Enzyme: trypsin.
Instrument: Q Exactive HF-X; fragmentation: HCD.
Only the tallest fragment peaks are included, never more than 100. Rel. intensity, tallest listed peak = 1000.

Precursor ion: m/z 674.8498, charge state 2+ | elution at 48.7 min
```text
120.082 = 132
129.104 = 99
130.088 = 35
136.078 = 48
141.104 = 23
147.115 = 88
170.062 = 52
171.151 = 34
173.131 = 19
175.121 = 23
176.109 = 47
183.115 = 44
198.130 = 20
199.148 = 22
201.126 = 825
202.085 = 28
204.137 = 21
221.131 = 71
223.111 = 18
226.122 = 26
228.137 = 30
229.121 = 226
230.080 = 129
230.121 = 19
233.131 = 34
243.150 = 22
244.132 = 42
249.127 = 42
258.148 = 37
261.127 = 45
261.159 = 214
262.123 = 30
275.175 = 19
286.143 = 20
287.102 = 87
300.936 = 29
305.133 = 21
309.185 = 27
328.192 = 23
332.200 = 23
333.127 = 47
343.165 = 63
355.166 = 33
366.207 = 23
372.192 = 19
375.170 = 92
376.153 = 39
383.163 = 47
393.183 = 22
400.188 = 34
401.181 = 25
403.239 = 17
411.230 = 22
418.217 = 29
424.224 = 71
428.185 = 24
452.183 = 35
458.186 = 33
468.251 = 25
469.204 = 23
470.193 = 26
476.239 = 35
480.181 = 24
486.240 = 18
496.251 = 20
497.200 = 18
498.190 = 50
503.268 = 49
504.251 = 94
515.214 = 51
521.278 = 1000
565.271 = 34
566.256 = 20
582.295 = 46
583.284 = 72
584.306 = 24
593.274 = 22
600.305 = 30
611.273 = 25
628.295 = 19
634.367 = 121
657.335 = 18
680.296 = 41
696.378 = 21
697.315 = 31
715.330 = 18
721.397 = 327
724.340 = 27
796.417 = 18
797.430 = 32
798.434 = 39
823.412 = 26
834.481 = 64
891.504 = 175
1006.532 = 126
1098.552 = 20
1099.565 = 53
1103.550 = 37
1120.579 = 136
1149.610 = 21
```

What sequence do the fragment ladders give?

Precursor at m/z 674.8498 and 2+, hence neutral mass 1347.685 Da.

In the y series, reading runs from the C-terminus and begins at water plus a proton (19.018):
y1 147.115: +128.097 = K
y2 261.159: +114.044 = N
y3 424.224: +163.065 = Y
y4 521.278: +97.054 = P
y5 634.367: +113.089 = L/I
y6 721.397: +87.030 = S
y7 834.481: +113.084 = L/I
y8 891.504: +57.023 = G
y9 1006.532: +115.028 = D
y10 1120.579: +114.047 = N
Gap between the last y ion and the whole peptide (MH+): 228.11 = possibly D + L/I, or E + V (order not shown)

b series, N-terminal residue first, counted from a proton (1.007):
b2 229.121: +228.114 = possibly D + L/I, or E + V (order not shown)
b3 343.165: +114.044 = N
b5 515.214: +172.049 = possibly D + G (order not shown)
b6 628.295: +113.081 = L/I
b7 715.330: +87.035 = S

Combined: [gap 228.114]NDGLSLPYNK. These steps give only the mass of each gap. Each L may be isoleucine.

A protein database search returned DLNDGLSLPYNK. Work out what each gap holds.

228.114: DL, 228.111 by calculation
The peptide's calculated mass is 1347.667 Da.

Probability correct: 99%
Peak labels: y1-H2O at 129.104, y1-NH3 at 130.088, imm. Y at 136.078, y1 at 147.115, a2 at 201.126, internal ND-CO at 202.085, internal LN at 228.137, b2 at 229.121, internal ND at 230.080, internal PY-CO at 233.131, y2-H2O at 243.150, y2-NH3 at 244.132, internal GLS at 258.148, internal PY at 261.127, y2 at 261.159, internal DGL at 286.143, internal NDG at 287.102, b3 at 343.165, internal PYN at 375.170, internal LNDG at 400.188, y3 at 424.224, b5-H2O at 497.200, b5-NH3 at 498.190, y4-H2O at 503.268, y4-NH3 at 504.251, b5 at 515.214, y4 at 521.278, a6 at 600.305, b6-NH3 at 611.273, b6 at 628.295, y5 at 634.367, b7 at 715.330, y6 at 721.397, y7 at 834.481, y8 at 891.504, y9 at 1006.532, y10-NH3 at 1103.550, y10 at 1120.579